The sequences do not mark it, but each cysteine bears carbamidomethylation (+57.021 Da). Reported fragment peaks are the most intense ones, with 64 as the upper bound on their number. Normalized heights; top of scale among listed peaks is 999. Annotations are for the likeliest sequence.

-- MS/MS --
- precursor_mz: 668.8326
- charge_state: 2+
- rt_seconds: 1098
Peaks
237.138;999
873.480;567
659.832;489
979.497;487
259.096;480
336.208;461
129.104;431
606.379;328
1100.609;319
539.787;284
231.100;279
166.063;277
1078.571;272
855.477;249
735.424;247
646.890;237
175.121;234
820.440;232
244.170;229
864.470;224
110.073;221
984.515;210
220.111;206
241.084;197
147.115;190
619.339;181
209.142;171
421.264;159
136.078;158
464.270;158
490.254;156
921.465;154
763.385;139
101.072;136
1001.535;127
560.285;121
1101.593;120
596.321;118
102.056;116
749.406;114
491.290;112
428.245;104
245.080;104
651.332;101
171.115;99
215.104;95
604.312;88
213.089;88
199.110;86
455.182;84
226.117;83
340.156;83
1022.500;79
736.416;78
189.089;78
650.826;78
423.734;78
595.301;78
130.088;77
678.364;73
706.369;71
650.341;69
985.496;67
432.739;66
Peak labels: 102.056 [a1], 175.121 [y1], 231.100 [a2], 241.084 [b2-H2O], 259.096 [b2], 340.156 [b3-H2O], 421.264 [y3], 423.734 [y7-H2O(2+)], 432.739 [y7(2+)], 455.182 [b4-H2O], 490.254 [y8(2+)], 539.787 [y9(2+)], 595.301 [y10-H2O(2+)], 604.312 [y10(2+)], 606.379 [y5], 659.832 [p-H2O(2+)], 735.424 [y6], 864.470 [y7], 979.497 [y8], 1078.571 [y9]
Candidates, best first: {"EEVDEEGKFVR": "99%"}
Mods: none
Calculated monoisotopic mass: 1335.6307 Da
Precursor mass error: +14.9 ppm
Intensity explained: 35%
Cleavages seen: 8 of 10
Protein: Prelamin-A/C (LMNA, P02545)
Location: 443-453
Observed mass: 1335.651 Da
Termini: one end was not made by the enzyme
Residues the ladder does not order: G7-K8, F9-V10

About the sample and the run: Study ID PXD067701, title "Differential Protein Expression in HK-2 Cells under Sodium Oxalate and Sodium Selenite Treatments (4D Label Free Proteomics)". The sample material stems from Homo sapiens. Peptides were generated by digestion with trypsin. Peptides were fragmented with HCD and the spectra were recorded on Q Exactive.